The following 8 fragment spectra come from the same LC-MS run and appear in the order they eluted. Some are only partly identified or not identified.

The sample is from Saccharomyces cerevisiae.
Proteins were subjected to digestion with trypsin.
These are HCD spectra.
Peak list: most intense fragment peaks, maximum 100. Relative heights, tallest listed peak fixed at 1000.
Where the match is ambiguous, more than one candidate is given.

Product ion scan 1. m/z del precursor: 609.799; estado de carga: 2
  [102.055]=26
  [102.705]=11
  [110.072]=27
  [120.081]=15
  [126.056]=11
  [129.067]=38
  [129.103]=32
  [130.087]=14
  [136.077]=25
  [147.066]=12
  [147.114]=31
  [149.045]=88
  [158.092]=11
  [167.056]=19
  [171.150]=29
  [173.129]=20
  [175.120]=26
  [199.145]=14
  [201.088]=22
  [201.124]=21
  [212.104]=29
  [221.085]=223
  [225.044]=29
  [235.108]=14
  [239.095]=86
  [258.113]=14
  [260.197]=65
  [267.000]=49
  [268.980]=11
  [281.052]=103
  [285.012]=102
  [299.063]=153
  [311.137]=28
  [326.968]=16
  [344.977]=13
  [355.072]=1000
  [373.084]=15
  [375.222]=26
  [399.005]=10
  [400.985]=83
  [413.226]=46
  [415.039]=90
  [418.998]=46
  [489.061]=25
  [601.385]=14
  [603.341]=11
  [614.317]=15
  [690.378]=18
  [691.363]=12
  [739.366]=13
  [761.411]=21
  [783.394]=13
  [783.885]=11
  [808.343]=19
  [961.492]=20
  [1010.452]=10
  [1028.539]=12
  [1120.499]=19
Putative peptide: EQAEASIDN[Deamidated]LK
How sure: 0.90
Also possible: none close
Cleavages seen: 7 of 10 | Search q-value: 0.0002
Fragment ions: y1 (147.114); y2 (260.197); y3 (375.222); y5 (603.341); y6 (690.378); y7 (761.411); y9 (961.492); b2 (258.113); y1-H2O (129.103); y1-NH3 (130.087); b3-H2O (311.137); a1 (102.055)

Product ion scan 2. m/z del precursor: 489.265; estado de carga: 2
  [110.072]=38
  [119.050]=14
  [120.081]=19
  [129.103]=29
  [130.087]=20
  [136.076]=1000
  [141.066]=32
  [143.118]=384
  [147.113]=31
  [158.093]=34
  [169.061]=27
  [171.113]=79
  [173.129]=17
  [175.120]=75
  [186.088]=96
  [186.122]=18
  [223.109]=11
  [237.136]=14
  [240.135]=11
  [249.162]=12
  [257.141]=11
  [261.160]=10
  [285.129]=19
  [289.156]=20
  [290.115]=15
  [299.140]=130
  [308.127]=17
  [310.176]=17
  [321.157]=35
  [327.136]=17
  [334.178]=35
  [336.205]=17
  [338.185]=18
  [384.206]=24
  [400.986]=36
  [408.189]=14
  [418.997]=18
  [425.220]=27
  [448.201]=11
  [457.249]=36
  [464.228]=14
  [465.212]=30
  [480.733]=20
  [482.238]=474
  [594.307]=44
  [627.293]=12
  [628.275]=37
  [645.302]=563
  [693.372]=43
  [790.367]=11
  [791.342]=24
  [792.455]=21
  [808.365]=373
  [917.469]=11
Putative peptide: ANVVHFYK
How sure: 0.90
Also possible: none close
Cleavages seen: 6 of 7 | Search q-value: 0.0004
Fragment ions: y1 (147.113); y2 (310.176); y3 (457.249); y4 (594.307); y5 (693.372); y6 (792.455); b2 (186.088); y1-H2O (129.103); y1-NH3 (130.087); b2-NH3 (169.061); a2 (158.093); VVH internal (336.205); VHF internal (384.206); HFY internal (448.201); imm(H) (110.072); imm(F) (120.081); imm(Y) (136.076)

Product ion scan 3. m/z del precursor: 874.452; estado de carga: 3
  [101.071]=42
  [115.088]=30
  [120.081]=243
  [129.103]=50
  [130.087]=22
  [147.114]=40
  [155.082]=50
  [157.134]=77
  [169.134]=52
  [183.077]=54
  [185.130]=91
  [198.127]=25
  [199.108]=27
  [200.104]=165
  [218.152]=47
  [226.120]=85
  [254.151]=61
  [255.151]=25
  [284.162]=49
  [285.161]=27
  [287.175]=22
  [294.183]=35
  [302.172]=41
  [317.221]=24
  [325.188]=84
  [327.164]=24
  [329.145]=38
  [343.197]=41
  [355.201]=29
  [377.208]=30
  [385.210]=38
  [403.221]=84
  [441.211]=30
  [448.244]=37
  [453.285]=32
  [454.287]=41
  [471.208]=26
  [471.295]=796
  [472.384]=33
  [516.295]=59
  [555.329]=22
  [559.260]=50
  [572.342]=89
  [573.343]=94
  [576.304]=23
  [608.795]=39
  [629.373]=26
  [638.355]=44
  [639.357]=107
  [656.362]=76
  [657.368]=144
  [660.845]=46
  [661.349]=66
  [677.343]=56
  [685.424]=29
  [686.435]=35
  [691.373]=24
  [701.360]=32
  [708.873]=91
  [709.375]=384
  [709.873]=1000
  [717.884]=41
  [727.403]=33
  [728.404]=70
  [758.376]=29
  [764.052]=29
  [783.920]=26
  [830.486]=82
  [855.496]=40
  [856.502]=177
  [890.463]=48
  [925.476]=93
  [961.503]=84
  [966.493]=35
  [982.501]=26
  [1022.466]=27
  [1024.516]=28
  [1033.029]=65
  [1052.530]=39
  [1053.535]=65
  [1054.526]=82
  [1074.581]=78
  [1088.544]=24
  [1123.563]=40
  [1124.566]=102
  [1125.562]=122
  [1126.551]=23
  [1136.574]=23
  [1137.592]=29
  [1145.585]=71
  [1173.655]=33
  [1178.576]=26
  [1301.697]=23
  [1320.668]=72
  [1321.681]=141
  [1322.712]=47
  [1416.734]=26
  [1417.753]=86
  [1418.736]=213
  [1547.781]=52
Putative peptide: ALFPQTNPAN[Deamidated]HQQVLANVTQATEK
How sure: 0.85
Also possible: ALFPQTN[Deamidated]PANHQQVLANVTQATEK, 0.05
Too few site-determining ions to place the modification firmly.
Cleavages seen: 15 of 23 | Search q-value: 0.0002
Fragment ions for the leading candidate: y1 (147.114); y3 (377.208); y4 (448.244); y5 (576.304); y6 (677.343); y8 (890.463); y9 (961.503); y10 (1074.581); y11 (1173.655); y14++ (783.920); y17++ (925.476); y18++ (982.501); y19++ (1033.029); y21++ (1145.585); y21+++ (764.052); b2 (185.130); b14 (1547.781); y1-H2O (129.103); y1-NH3 (130.087); y19-NH3++ (1024.516); y20-NH3++ (1088.544); y21-H2O++ (1136.574); a2 (157.134); imm(Q) (101.071); imm(F) (120.081)

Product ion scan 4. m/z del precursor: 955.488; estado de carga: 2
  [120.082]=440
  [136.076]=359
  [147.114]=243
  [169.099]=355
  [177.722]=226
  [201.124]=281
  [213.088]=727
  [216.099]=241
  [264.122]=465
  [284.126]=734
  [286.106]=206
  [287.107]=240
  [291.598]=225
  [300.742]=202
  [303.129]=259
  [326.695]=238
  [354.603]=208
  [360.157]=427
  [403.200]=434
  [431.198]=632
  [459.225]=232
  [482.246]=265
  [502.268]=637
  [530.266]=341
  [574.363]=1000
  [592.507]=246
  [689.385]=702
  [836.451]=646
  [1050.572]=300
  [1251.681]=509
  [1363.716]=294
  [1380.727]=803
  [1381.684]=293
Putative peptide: APDFVESNTIFN[Deamidated]LNTVK
How sure: 0.98
Also possible: none close
Cleavages seen: 10 of 16 | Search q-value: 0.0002
Fragment ions: y1 (147.114); y5 (574.363); y6 (689.385); y7 (836.451); y9 (1050.572); y11 (1251.681); y12 (1380.727); b2 (169.099); b3 (284.126); b4 (431.198); b5 (530.266); a4 (403.200); a5 (502.268); TV internal (201.124); PD internal (213.088); NT internal (216.099); PDF internal (360.157); PDFV internal (459.225); imm(F) (120.082)

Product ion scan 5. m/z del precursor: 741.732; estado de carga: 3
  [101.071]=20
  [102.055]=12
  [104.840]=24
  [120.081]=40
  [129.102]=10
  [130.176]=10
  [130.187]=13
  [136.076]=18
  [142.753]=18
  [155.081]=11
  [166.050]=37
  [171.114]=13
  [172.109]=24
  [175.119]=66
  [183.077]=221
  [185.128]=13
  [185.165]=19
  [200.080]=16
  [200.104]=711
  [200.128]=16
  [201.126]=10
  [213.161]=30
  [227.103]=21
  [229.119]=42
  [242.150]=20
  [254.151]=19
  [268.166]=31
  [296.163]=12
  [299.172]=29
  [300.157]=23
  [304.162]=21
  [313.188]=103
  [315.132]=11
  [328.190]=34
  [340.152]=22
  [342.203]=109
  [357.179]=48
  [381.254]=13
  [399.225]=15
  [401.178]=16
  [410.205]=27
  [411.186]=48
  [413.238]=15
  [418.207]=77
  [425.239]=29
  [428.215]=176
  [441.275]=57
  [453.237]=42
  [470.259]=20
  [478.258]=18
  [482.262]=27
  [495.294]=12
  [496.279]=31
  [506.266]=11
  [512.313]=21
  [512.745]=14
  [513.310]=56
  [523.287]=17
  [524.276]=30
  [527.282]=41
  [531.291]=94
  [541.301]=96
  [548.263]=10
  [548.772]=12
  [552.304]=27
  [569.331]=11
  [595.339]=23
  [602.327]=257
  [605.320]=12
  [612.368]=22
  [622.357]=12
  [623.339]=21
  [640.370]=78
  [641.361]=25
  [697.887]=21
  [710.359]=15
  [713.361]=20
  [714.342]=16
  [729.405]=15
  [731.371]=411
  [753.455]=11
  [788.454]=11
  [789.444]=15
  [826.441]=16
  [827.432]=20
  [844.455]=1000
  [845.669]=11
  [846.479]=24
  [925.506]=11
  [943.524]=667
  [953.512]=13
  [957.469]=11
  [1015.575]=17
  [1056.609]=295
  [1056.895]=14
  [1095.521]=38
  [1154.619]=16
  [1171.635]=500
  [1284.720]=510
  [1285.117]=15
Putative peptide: IDLAGRDLTDYLMKILSER picked at isotope +1
How sure: 0.25
Also possible: none close
Fragment ions: y1 (175.119); y2 (304.162); y8++ (495.294); b2 (229.119); b3 (342.203); b4 (413.238); b5 (470.259); b9++ (478.258); a2 (201.126); imm(E) (102.055); imm(Y) (136.076)

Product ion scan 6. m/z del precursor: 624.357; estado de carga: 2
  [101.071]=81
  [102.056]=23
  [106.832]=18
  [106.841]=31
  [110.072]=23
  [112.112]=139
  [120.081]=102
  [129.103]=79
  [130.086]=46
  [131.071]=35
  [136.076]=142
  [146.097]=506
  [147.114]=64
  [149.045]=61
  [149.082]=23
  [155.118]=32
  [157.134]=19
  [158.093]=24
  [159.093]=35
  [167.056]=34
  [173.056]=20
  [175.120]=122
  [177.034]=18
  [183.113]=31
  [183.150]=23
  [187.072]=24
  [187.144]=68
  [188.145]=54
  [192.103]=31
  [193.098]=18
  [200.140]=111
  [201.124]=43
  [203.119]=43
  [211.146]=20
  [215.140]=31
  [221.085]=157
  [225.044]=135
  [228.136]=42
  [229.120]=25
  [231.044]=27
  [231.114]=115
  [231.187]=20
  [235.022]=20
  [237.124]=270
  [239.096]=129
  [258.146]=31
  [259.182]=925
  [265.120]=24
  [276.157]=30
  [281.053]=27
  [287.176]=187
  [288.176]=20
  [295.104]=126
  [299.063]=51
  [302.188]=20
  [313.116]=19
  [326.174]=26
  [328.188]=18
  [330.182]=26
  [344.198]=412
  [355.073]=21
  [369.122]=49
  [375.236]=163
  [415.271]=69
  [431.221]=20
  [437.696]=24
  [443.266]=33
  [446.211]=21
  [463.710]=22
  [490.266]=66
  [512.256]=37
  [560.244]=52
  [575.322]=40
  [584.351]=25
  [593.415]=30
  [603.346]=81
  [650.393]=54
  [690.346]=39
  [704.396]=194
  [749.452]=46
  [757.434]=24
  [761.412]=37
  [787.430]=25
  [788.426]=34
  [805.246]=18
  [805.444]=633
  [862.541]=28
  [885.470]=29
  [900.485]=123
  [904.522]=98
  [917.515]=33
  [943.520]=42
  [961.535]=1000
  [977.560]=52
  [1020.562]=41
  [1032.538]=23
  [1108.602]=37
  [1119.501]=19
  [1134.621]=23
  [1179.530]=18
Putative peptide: [Delta:H(2)C(2)]-LFGVTTLDSIR
How sure: 0.80
Also possible: none close
Fragment ions: y1 (175.120); y3 (375.236); y4 (490.266); y5 (603.346); y6 (704.396); y7 (805.444); y9 (961.535); y10 (1108.602); b2 (287.176); b3 (344.198); b4 (443.266); y1-NH3 (158.093); y7-H2O (787.430); y9-H2O (943.520); a1 (112.112); a2 (259.182); a4 (415.271); VT-H2O internal (183.113); TL-CO internal (187.144); VT internal (201.124); TL internal (215.140); LD internal (229.120); GVT internal (258.146); imm(F) (120.081)

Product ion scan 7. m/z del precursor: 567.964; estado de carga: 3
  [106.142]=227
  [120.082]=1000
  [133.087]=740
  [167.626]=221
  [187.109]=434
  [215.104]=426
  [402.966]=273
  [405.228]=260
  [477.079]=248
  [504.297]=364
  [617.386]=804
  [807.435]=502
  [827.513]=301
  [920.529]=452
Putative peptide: LWDESENPLIVVMR picked at isotope +1
How sure: 0.90
Also possible: none close
Cleavages seen: 4 of 13 | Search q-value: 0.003
Fragment ions: y3 (405.228); y4 (504.297); y5 (617.386); y7 (827.513)

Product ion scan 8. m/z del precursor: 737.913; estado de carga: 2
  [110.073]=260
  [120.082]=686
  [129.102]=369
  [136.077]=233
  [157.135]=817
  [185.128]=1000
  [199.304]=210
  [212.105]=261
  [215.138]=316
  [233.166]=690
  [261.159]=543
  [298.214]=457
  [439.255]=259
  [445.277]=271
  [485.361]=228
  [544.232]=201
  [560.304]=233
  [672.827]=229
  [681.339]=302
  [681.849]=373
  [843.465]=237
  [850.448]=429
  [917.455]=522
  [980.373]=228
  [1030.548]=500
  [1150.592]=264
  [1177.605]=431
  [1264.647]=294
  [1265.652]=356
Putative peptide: AIIFIDELDAIGGK
How sure: 0.99
Also possible: none close
Cleavages seen: 7 of 13 | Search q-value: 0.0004
Fragment ions: y3 (261.159); y6 (560.304); y9 (917.455); y11 (1177.605); b2 (185.128); b3 (298.214); b4 (445.277); b9 (1030.548); y1-H2O (129.102); a2 (157.135); imm(F) (120.082)